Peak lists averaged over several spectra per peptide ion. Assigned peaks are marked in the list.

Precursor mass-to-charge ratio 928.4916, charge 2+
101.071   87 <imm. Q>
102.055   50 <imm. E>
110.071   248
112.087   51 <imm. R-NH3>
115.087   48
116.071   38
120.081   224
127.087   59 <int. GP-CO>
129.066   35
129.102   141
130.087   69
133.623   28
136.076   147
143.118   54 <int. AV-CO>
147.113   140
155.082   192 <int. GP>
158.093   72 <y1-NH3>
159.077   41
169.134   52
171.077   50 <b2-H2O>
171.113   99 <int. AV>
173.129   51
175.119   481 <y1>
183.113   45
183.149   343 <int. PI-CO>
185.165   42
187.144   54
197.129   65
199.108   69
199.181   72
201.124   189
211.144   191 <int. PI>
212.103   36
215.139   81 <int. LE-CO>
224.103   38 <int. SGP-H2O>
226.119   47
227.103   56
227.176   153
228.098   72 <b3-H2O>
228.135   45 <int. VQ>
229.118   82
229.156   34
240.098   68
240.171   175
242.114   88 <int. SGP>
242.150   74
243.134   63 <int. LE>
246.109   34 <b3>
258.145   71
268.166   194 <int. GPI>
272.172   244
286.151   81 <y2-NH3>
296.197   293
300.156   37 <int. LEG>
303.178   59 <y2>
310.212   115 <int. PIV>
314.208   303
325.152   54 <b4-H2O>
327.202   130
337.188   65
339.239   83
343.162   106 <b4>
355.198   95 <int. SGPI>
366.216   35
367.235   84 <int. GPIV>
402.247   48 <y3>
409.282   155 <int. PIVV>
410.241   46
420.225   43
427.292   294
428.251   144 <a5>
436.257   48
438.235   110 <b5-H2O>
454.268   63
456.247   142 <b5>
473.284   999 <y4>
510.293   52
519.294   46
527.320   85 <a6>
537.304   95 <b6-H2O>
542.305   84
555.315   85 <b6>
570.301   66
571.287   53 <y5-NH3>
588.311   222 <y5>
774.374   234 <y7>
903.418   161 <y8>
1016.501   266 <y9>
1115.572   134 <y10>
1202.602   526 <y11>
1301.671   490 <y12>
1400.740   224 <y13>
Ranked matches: {"TSGPIVVSVLEGEN(deam)AVQR": "almost certain"}
PTMs: deamidation on N14; Chemical formula: C79H134N22O29; Calculated monoisotopic mass: 1854.9687 Da; Share of listed intensity explained: 61%; Bonds covered: 14 of 17; Taxon: Escherichia coli; Order taken from the database: T1-G3, G12-E13

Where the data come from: The sample is from Escherichia coli. How were the ions fragmented? By HCD.